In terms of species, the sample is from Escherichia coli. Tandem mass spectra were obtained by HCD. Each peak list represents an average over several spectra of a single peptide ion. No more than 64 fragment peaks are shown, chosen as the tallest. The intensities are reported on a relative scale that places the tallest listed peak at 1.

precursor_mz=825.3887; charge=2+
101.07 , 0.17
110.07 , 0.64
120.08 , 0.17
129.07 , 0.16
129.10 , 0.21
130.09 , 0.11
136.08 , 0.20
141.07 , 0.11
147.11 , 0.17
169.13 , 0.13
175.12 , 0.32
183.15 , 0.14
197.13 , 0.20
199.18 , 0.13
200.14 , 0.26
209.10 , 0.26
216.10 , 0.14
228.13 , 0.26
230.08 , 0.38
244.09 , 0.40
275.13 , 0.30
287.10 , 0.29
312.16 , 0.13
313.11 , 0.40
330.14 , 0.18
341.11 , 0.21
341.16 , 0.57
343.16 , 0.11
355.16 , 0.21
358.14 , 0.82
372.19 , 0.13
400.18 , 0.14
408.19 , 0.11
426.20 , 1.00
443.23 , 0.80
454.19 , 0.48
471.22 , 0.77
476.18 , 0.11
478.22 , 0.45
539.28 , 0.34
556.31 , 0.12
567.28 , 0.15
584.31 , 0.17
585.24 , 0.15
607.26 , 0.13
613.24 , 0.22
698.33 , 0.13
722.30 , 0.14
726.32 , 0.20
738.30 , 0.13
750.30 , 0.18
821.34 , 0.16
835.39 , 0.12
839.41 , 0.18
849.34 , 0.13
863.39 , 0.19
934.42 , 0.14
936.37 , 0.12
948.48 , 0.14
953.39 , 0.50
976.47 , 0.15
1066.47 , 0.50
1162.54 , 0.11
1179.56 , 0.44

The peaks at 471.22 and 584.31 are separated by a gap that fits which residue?
They sit 113.09 apart, and that matches leucine or isoleucine (L/I) (residue mass 113.08).

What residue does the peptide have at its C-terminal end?
N (asparagine).

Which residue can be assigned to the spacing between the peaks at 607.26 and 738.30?
The two peaks differ by 131.04; this matches methionine (M), residue mass 131.04.

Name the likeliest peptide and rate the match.
AGDNIIISQMEHHAN
Match confidence: confident, 99%

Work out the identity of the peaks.
341.16 [y3]; 478.22 [y4]; 607.26 [y5]; 738.30 [y6]; 953.39 [y8]; 1066.47 [y9]; 1179.56 [y10]; 129.07 [b2]; 244.09 [b3]; 358.14 [b4]; 471.22 [b5]; 584.31 [b6]; 936.37 [y8-NH3]; 1162.54 [y10-NH3]; 341.11 [b4-NH3]; 454.19 [b5-NH3]; 567.28 [b6-NH3]; 101.07 [a2]; 216.10 [a3]; 330.14 [a4]; 443.23 [a5]; 556.31 [a6]; 200.14 [NI-CO internal]; 209.10 [HA internal]; 228.13 [NI internal]; 230.08 [DN internal]; 275.13 [HH internal]; 287.10 [GDN internal]; 343.16 [DNI internal]; 400.18 [GDNI internal]; 476.18 [SQME internal]; 110.07 [imm H]

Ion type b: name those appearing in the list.
b2, b3, b4, b5 and b6.